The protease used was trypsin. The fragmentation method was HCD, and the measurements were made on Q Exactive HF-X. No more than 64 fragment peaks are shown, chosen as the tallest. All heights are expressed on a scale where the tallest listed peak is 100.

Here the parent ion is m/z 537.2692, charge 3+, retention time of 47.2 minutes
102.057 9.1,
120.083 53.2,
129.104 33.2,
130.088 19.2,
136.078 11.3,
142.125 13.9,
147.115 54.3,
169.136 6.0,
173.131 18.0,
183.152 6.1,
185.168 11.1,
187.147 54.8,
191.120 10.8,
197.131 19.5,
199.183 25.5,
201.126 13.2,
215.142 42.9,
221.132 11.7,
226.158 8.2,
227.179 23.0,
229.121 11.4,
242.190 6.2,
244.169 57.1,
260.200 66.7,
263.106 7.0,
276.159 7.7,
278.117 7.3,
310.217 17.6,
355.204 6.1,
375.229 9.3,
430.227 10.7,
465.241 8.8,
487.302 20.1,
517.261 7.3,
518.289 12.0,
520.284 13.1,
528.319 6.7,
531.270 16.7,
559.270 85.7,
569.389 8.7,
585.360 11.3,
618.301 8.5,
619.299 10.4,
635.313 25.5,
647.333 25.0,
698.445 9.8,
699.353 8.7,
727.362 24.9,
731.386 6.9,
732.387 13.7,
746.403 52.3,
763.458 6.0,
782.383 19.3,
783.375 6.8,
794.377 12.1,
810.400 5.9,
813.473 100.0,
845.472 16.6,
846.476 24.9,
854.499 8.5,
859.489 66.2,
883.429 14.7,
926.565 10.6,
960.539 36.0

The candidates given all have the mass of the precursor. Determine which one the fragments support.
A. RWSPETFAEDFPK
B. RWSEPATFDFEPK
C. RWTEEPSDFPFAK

Select B (RWSEPATFDFEPK).

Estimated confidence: very high
Ion assignments:
102.057 → Imm-E
120.083 → Imm-F
129.104 → y1-H2O
130.088 → y1-NH3
147.115 → y1
226.158 → y2-H2O
244.169 → y2
355.204 → y3-H2O
430.227 → b3
517.261 → y9-H2O++
520.284 → y4
559.270 → b4
619.299 → b10++
635.313 → y5
727.362 → b6
782.383 → y6
810.400 → b7-H2O
883.429 → y7
Probable co-eluting peptide: ITIVELEEK/2 at m/z 537.32, with b2 215.142, y2 276.159, y4 518.289, y5 647.333, y6 746.403, y7 859.489, y8 960.539